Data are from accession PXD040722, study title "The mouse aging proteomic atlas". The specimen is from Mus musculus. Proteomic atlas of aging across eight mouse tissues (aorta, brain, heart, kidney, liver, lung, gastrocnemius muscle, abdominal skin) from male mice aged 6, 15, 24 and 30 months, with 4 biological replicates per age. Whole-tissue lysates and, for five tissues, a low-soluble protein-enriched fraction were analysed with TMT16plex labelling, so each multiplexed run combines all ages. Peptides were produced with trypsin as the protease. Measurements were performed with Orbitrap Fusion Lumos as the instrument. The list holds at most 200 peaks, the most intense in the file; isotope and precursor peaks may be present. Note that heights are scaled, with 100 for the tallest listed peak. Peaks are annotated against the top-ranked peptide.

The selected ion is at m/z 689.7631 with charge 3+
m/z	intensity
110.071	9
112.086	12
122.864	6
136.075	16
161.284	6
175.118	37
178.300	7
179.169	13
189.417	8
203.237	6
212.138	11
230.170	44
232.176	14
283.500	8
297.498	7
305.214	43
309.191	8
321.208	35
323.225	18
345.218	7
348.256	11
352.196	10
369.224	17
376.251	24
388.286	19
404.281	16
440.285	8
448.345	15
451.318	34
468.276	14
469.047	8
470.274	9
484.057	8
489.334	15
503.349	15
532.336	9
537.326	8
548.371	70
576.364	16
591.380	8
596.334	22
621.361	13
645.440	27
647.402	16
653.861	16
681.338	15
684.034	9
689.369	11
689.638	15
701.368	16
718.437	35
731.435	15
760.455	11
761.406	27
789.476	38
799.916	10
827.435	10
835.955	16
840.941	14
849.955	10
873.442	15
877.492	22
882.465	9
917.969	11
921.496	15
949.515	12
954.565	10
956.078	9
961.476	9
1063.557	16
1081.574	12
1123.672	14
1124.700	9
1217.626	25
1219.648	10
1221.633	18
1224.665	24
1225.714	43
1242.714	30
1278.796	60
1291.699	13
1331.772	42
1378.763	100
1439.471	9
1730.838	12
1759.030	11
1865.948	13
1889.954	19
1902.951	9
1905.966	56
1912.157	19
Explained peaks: [(451.318, "y1 +K[TMTpro]"), (548.371, "y2 +P"), (591.380, "y6++"), (1278.796, "y7 +P"), (376.251, "b1 +[TMTpro]-A"), (489.334, "b2 +L"), (576.364, "b3 +S"), (647.402, "b4 +A"), (718.437, "b5 +A"), (789.476, "b6 +A"), (760.455, "b11++"), (348.256, "a1"), (731.435, "internal-PGSGK[TMTpro]"), (305.214, "whole tag")]
Possible identities: {"[TMTpro]-ALSAAAPGSGK[TMTpro]PK[TMTpro]": "near certain"}
Mods: a TMTpro tag on the N-terminus, a TMTpro tag on K11 and a TMTpro tag on K13; Chemical formula: C74[13C]21H162N18[15N]6O25; Precursor mass error: +0.2 ppm; Matched intensity: 24%; From protein: Tricarboxylate transport protein, mitochondrial (Slc25a1, Q8JZU2)